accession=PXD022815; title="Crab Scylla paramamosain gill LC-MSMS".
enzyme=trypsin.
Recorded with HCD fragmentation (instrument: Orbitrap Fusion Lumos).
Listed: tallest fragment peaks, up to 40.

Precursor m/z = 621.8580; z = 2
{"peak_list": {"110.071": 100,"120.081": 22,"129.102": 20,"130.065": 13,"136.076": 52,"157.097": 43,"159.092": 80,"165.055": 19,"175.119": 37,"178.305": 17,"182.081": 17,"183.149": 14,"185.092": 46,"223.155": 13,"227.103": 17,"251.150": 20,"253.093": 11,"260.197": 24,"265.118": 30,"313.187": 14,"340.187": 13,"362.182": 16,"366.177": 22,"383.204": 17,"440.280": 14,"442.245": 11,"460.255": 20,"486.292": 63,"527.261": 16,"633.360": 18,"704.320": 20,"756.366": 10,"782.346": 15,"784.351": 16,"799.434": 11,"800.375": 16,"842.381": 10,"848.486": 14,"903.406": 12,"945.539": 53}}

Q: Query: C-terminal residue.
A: Lysine, written K.

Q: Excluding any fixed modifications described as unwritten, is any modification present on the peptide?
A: No modification to report.

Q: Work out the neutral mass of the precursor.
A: 1241.701 Da, the result of (m/z minus 1.00728) times 2.

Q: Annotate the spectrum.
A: Imm-F (120.08), y1-H2O (129.10), a2 (157.10), b2 (185.09), y2 (260.20), internal PSK (313.19), internal PEL (340.19), internal PSKF (460.26), y4 (486.29), y5 (633.36), y7 (848.49), y8 (945.54)

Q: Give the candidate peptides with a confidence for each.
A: SPIPSKFPELK
ID confidence: firm

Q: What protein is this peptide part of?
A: Tyrosinase copper-binding domain-containing protein (O3P69_004987, A0AAW0UCQ1), residues 37 to 47.